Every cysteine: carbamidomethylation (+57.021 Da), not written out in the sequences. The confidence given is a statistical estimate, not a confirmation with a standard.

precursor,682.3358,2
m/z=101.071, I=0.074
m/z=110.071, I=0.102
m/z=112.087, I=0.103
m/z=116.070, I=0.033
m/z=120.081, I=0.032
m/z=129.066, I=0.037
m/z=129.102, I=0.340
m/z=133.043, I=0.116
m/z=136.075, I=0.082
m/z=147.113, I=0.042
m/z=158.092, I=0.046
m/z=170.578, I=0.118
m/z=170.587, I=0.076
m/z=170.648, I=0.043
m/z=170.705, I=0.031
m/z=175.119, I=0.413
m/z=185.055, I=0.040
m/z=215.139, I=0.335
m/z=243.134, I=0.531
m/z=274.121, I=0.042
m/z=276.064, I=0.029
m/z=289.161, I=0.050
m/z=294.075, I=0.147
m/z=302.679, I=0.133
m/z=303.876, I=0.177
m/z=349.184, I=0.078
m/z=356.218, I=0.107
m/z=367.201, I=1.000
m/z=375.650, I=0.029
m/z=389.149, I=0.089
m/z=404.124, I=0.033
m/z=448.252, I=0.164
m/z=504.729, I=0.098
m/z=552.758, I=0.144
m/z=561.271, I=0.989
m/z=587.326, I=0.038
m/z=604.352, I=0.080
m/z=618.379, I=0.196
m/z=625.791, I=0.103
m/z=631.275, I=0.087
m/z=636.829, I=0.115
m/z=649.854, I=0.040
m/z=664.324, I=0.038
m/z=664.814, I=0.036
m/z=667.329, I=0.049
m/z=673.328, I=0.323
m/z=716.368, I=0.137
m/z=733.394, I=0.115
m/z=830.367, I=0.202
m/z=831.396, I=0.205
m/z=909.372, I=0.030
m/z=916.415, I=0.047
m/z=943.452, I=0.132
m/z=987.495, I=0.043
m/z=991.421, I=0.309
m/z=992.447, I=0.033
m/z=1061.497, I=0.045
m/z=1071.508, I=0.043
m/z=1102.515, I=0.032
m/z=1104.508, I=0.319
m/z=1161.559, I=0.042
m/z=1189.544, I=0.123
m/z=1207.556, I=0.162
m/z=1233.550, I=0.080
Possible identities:
* LELCDERVSSR (firm)
Precursor error: +0.6 ppm
Matched intensity: 71%
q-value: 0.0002
From protein: Cytochrome b-c1 complex subunit 6, mitochondrial (UQCRH, P07919)
Protein's organism: Homo sapiens
Marked peaks: 367.201 (y(6) 2+) | 561.271 (y(9) 2+) | 243.134 (b(2)) | 175.119 (y(1)) | 215.139 (a(2)) | 673.328 (p-H2O 2+) | 1104.508 (y(9)-NH3) | 991.421 (y(8)-NH3) | 831.396 (y(7)-NH3) | 448.252 (y(4)) | 552.758 (y(9)-NH3 2+) | 716.368 (y(6)-NH3) | 302.679 (y(5) 2+) | 1189.544 (b(10)) | 133.043 (imm C(cam)) | 733.394 (y(6)) | 356.218 (b(3)) | 625.791 (y(10) 2+) | 112.087 (imm R-NH3) | 504.729 (y(8) 2+) | 389.149 (int. LCD) | 631.275 (b(5)) | 1233.550 (y(10)-NH3) | 604.352 (y(5)) | 349.184 (y(3)) | 916.415 (b(7)) | 158.092 (y(1)-NH3) | 1161.559 (a(10)) | 274.121 (int. LC) | 587.326 (y(5)-NH3) | 1102.515 (b(9)) | 276.064 (int. CD)

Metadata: The material is from Homo sapiens. Conditions of this sample: material: right atrium biopsy; clinical group: mitral valve regurgitation; fraction: 6. Proteins were digested with trypsin. How were the spectra acquired? On Q Exactive, using HCD.